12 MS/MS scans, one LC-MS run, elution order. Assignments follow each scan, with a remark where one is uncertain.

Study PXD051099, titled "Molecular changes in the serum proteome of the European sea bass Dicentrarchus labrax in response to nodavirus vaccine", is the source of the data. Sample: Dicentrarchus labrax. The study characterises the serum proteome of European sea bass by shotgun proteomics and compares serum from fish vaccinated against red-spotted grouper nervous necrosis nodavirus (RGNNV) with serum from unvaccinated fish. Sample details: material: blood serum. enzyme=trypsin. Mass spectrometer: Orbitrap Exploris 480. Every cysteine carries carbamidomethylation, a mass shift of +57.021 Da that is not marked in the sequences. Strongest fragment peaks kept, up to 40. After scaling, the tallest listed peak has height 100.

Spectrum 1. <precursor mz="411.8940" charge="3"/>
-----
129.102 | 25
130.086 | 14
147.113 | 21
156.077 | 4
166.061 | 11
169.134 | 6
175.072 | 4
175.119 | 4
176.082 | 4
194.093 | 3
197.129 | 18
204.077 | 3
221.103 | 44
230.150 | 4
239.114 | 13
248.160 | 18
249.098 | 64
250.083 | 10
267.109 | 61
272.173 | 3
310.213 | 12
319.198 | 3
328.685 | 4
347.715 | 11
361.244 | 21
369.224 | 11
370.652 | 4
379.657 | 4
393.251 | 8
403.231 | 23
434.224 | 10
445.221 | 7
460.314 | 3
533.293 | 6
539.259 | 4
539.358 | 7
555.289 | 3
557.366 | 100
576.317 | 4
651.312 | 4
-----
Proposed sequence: KSKDELVDATK, probability 90%
Observed mass: 1232.660 Da
Residues the ladder does not order: K1-L6
Ion assignments: 129.102 [y1-H2O]; 130.086 [y1-NH3]; 147.113 [y1]; 230.150 [y2-H2O]; 248.160 [y2]; 319.198 [y3]; 434.224 [y4]; 533.293 [y5]
Probably co-isolated: EHPVLTK, charge 2, m/z 412.24; its peaks: 267.109 [b2]; 361.244 [y3]; 460.314 [y4]; 557.366 [y5]; 576.317 [b5]

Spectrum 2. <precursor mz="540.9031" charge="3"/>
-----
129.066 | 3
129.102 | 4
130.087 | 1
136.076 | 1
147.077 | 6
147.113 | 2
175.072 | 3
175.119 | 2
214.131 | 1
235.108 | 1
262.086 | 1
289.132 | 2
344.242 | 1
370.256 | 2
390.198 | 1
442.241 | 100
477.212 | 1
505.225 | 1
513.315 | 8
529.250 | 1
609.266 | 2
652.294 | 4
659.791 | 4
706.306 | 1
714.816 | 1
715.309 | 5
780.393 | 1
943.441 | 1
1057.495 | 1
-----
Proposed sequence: SSQTCNYKFDNEK, probability 99%
Observed mass: 1619.687 Da
Residues the ladder does not order: N6-Y7, N11-E12
Ion assignments: 129.102 [y1-H2O]; 130.087 [y1-NH3]; 136.076 [Y immonium]; 147.077 [a2]; 147.113 [y1]; 175.072 [b2]; 390.198 [y3]; 505.225 [y4]; 529.250 [y8^2]; 609.266 [y9^2]; 652.294 [y5]; 659.791 [y10^2]; 714.816 [y11-H2O^2]; 715.309 [y11-NH3^2]; 780.393 [y6]; 1057.495 [y8]

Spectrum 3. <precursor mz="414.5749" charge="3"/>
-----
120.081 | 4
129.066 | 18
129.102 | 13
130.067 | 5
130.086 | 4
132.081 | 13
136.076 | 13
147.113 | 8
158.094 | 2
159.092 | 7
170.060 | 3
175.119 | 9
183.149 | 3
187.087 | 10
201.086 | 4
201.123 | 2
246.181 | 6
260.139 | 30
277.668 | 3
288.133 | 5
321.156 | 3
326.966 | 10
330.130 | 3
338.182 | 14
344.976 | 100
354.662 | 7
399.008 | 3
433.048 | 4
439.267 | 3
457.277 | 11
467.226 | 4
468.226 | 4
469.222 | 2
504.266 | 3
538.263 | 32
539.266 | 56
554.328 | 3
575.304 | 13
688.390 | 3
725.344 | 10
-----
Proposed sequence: NKITPLAEEVK, probability 90%
Observed mass: 1240.703 Da
Residues the ladder does not order: N1-T4
Ion assignments: 129.102 [y1-H2O]; 130.086 [y1-NH3]; 147.113 [y1]; 246.181 [y2]; 277.668 [b5^2]; 439.267 [b4-H2O]; 457.277 [b4]; 504.266 [y4]; 554.328 [b5]; 575.304 [y5]; 688.390 [y6]

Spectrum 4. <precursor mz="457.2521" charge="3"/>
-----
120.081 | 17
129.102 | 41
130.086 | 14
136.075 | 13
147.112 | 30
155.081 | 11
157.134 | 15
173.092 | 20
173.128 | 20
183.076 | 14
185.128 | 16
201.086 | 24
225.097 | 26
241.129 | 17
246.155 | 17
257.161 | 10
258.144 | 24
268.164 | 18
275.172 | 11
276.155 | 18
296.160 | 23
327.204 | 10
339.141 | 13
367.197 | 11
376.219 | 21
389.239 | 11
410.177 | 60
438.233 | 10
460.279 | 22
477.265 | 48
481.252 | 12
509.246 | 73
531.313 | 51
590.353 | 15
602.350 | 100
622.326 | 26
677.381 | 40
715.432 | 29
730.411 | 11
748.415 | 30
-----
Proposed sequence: SHNAVLASLTTQK, probability 99%
Observed mass: 1368.734 Da
Residues the ladder does not order: S1-H2
Ion assignments: 129.102 [y1-H2O]; 130.086 [y1-NH3]; 147.112 [y1]; 157.134 [internal-LA-CO]; 185.128 [internal-LA]; 225.097 [b2]; 257.161 [y2-H2O]; 258.144 [y2-NH3]; 275.172 [y2]; 339.141 [b3]; 376.219 [y3]; 410.177 [b4]; 477.265 [y4]; 481.252 [a5]; 509.246 [b5]; 590.353 [y5]; 622.326 [b6]; 677.381 [y6]; 730.411 [y7-H2O]; 748.415 [y7]

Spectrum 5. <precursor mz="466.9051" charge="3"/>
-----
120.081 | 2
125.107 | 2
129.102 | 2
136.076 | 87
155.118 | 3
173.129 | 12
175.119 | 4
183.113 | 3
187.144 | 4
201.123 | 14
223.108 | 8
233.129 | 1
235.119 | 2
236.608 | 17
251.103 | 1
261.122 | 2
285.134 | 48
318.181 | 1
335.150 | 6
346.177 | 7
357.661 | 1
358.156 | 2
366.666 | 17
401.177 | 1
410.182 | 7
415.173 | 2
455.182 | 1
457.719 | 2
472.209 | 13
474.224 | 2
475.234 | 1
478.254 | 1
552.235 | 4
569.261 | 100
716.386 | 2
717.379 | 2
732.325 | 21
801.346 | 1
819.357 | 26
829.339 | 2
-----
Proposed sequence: GHDVHLYDITTK, probability 60% or other, probability 40%
Observed mass: 1397.693 Da
Ion assignments: 129.102 [y1-H2O]; 136.076 [Y immonium]

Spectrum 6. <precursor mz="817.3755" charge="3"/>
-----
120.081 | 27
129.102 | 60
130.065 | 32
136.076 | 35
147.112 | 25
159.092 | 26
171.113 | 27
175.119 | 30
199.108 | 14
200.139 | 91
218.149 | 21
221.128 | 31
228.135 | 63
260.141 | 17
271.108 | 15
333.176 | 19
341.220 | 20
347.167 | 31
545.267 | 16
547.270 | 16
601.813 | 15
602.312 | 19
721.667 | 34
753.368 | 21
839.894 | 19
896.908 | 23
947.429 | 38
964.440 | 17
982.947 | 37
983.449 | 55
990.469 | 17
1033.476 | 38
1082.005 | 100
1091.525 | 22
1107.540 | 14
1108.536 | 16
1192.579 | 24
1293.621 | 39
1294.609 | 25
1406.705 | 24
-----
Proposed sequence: WTPTATNGLELNYCRNPDGDR, probability 90%
Observed mass: 2449.105 Da
Residues the ladder does not order: W1-T2, G8-D18, G19-D20
Ion assignments: 136.076 [Y immonium]; 159.092 [W immonium]; 175.119 [y1]; 260.141 [a2]; 347.167 [y3]; 721.667 [y19^3]; 839.894 [y14^2]; 896.908 [y15^2]; 947.429 [y16^2]; 982.947 [y17^2]; 983.449 [y17^2 M+1]; 1033.476 [y18^2]; 1082.005 [y19^2]

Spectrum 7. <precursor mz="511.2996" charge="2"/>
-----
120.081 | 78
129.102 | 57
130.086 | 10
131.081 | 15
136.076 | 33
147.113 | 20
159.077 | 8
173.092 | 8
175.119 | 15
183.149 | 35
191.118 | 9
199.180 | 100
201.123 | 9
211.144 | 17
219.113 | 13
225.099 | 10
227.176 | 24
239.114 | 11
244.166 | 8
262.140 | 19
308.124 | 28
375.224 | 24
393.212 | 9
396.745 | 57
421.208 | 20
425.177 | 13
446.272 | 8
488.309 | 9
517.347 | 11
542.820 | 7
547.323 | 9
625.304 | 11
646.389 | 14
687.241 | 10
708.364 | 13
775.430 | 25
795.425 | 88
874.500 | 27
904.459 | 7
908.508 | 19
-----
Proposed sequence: LLSGYILDK, probability 99%
Observed mass: 1020.585 Da
Residues the ladder does not order: S3-Y5
Ion assignments: 129.102 [y1-H2O]; 130.086 [y1-NH3]; 136.076 [Y immonium]; 147.113 [y1]; 199.180 [a2]; 227.176 [b2]; 262.140 [y2]; 308.124 [internal-SGY]; 375.224 [y3]; 421.208 [internal-LSGY]; 488.309 [y4]; 795.425 [y7]; 908.508 [y8]

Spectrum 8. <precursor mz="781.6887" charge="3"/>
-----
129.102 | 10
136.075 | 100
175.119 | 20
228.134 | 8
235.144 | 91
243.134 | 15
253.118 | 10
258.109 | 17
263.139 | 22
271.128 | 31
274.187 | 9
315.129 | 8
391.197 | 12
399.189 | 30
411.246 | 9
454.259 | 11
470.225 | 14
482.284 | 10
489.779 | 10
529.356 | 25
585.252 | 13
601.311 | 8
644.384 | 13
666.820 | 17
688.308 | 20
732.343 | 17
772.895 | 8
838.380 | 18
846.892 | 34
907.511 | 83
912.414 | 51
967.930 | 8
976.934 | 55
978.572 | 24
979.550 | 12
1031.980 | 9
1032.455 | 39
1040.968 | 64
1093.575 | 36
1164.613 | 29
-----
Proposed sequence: YVQEMQTMMEQNADDVRVR, probability 99%
Observed mass: 2342.044 Da
Residues the ladder does not order: Y1-V2, Q6-T7, M9-D14, V16-R17
Ion assignments: 136.075 [Y immonium]; 175.119 [y1]; 228.134 [internal-VQ]; 235.144 [a2]; 258.109 [internal-QE]; 263.139 [b2]; 274.187 [y2]; 391.197 [b3]; 529.356 [y4]; 644.384 [y5]; 666.820 [y11^2]; 732.343 [y12^2]; 838.380 [y14-NH3^2]; 846.892 [y14^2]; 912.414 [y15^2]; 967.930 [y16-H2O^2]; 976.934 [y16^2]; 1032.455 [y17-NH3^2]; 1040.968 [y17^2]

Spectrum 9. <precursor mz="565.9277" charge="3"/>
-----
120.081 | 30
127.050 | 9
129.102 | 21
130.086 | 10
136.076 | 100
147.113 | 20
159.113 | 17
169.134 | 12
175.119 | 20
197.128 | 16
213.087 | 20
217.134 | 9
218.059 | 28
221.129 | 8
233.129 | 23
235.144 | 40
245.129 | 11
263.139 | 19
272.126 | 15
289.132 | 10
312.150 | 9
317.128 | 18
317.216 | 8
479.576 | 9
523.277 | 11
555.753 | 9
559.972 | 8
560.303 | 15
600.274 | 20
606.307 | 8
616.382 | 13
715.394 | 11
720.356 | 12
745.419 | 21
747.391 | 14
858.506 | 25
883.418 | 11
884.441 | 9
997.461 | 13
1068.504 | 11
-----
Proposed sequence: CGVPDVANYNFFHR, probability 99%
Observed mass: 1694.761 Da
Residues the ladder does not order: C1-G2, P4-V6, F11-H13
Ion assignments: 120.081 [F immonium]; 136.076 [Y immonium]; 175.119 [y1]; 218.059 [b2]; 289.132 [a3]; 317.128 [b3]; 606.307 [y4]; 720.356 [y5]; 883.418 [y6]; 997.461 [y7]; 1068.504 [y8]

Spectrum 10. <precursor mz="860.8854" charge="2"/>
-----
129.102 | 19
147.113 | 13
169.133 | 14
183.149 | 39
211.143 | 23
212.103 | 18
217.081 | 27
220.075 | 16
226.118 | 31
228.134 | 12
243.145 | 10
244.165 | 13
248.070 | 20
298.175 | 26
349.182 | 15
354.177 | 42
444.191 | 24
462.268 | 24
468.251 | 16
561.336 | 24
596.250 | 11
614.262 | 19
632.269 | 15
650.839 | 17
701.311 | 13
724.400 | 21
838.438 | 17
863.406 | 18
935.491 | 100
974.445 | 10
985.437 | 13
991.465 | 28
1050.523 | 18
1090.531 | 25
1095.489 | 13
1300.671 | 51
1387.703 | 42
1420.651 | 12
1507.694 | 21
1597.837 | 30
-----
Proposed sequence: DANPDICWAFASEPK, probability 90%
Observed mass: 1719.756 Da
Residues the ladder does not order: D1-N3, P4-I6, C7-E13
Ion assignments: 129.102 [y1-H2O]; 147.113 [y1]; 244.165 [y2]; 1095.489 [y9]; 1420.651 [y12]
Probably co-isolated: TDLNFENLKGGDDLDPNYVLSSR, charge 3, m/z 861.42; its peaks: 217.081 [b2]; 349.182 [y3]; 462.268 [y4]; 561.336 [y5]; 724.400 [y6]; 838.438 [y7]; 935.491 [y8]; 1050.523 [y9]; 1507.694 [y14]

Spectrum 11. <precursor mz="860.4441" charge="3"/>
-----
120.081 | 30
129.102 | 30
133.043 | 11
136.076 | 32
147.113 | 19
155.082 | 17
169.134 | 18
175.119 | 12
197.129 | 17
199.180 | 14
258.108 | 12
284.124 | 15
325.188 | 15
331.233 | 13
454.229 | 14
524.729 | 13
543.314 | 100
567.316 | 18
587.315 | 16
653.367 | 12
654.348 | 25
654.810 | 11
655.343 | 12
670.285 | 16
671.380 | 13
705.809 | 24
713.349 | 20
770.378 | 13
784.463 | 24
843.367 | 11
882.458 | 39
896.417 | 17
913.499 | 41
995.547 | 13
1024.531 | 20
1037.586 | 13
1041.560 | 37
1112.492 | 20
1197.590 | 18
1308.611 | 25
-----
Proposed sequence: LPNLESLDLSDNNLQELQPDALK, probability 99%
Observed mass: 2578.310 Da
Residues the ladder does not order: L1-N3, L4-E5, L7-D8, S10-D11, N12-L14, P19-D20, A21-L22
Ion assignments: 129.102 [y1-H2O]; 147.113 [y1]; 258.108 [internal-QE]; 284.124 [internal-PDA]; 325.188 [b3]; 331.233 [y3]; 454.229 [internal-PNLE]; 543.314 [y5]; 567.316 [b5]; 653.367 [y6-H2O]; 654.348 [b6]; 671.380 [y6]; 784.463 [y7]; 882.458 [b8]; 913.499 [y8]; 995.547 [b9]; 1024.531 [y9-NH3]; 1041.560 [y9]; 1197.590 [b11]

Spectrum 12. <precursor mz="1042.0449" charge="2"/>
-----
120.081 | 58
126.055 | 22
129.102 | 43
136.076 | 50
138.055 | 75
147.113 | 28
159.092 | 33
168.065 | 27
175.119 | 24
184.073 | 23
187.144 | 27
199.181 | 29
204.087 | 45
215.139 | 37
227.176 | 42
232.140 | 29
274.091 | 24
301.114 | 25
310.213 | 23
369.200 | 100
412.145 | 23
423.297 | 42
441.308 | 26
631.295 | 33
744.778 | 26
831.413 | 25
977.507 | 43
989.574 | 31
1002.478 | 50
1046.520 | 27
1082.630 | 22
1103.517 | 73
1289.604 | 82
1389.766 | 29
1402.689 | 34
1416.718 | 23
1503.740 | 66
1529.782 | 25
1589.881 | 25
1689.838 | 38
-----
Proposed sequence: GMASFSLDTALWTETVILK, probability 60% or other, probability 40%
Observed mass: 2082.075 Da
Ion assignments: 120.081 [F immonium]; 129.102 [y1-H2O]; 147.113 [y1]; 159.092 [W immonium]; 989.574 [y8]; 1389.766 [y12]; 1589.881 [y14]